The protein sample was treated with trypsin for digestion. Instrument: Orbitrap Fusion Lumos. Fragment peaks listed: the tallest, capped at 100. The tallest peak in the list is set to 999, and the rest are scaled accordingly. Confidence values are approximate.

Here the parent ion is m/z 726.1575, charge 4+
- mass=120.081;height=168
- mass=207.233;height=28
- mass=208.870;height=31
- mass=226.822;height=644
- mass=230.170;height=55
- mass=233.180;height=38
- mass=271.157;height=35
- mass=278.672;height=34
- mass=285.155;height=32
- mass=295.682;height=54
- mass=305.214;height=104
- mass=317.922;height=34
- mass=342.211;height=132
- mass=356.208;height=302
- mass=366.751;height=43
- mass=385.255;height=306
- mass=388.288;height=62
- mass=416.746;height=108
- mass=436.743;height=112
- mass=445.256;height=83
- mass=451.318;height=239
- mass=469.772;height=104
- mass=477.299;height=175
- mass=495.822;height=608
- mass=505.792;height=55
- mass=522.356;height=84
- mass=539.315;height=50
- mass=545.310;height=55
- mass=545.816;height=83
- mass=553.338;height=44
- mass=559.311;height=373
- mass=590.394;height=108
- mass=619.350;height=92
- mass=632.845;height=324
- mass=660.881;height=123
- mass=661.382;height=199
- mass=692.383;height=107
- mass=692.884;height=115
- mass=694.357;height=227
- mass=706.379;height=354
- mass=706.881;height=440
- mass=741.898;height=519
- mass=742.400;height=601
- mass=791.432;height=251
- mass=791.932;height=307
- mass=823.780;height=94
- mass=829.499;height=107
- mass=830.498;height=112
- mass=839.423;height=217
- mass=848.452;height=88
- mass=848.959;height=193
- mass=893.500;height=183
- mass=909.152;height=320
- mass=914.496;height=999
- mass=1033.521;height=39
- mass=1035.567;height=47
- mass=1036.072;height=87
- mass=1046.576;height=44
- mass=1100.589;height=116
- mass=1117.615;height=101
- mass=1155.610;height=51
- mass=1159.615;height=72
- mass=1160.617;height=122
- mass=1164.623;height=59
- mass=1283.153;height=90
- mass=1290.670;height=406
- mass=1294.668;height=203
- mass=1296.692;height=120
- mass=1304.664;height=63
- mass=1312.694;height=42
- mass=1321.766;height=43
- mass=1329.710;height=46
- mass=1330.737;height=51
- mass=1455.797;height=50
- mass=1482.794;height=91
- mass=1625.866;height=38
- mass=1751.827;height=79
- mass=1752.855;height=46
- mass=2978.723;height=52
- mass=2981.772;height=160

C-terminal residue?
Lysine, i.e. K.

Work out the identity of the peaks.
immonium F = 120.081; int AVN = 285.155; b2++ = 295.682; cleaved tag = 305.214; b4++ = 416.746; b5-NH3++ = 436.743; b5++ = 445.256; y1 = 451.318; y6++ = 495.822; y7++ = 553.338; b7++ = 559.311; y2-NH3 = 590.394; b8++ = 632.845; y9++ = 660.881; y9++ isotope = 661.382; b9++ = 706.379; b9++ isotope = 706.881; b10++ = 741.898; b10++ isotope = 742.400; b11++ = 791.432; b11++ isotope = 791.932; b12++ = 848.452; y16++ = 1035.567; y16++ isotope = 1036.072; b7-NH3 = 1100.589; b7 = 1117.615; b10 = 1482.794

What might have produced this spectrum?
[+304.2071]-ERIEGVEFFAVNTDAQALRK[+304.2071]
How sure: secure, 99%